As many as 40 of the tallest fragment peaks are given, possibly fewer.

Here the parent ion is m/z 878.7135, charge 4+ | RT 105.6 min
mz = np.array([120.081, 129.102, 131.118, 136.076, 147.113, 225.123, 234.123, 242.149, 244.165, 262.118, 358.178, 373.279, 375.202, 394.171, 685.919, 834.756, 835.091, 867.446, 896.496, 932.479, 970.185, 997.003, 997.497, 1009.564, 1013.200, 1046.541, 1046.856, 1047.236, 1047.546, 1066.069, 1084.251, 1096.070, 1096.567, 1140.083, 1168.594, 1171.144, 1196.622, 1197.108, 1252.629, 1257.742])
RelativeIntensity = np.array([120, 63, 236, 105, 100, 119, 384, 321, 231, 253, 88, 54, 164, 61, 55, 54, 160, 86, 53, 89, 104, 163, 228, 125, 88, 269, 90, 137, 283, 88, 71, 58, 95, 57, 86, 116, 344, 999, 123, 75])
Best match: NFITQGPYENRTVYETLDIGWQLLRIFPK
Confidence: 90%
Precursor mass error: -1.4 ppm; From protein: V-type proton ATPase subunit B, brain isoform (Atp6v1b2, P62814); Position in protein: 461-489; Protein's organism: Mus musculus; Measured neutral mass: 3510.825 Da; Order taken from the database: N1-F2, T4-Q5, G6-D18, G20-F27
Fragment matches: {"234.123": "a2", "1046.541": "y26(3+)", "262.118": "b2", "244.165": "y2", "375.202": "b3", "120.081": "imm F", "136.076": "imm Y", "970.185": "y24(3+)", "147.113": "y1", "358.178": "b3-NH3", "1257.742": "y10", "1084.251": "y27(3+)", "129.102": "y1-H2O", "685.919": "y11(2+)"}

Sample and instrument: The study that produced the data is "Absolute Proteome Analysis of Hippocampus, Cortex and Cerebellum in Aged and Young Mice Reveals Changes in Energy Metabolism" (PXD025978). The sample is from Mus musculus. Recorded for this sample: strain: C57BL/10J; extract: SDS lysate, MED FASP LysC and trypsin digest. Digestion was done with trypsin. Data were collected with HCD fragmentation on Q Exactive HF.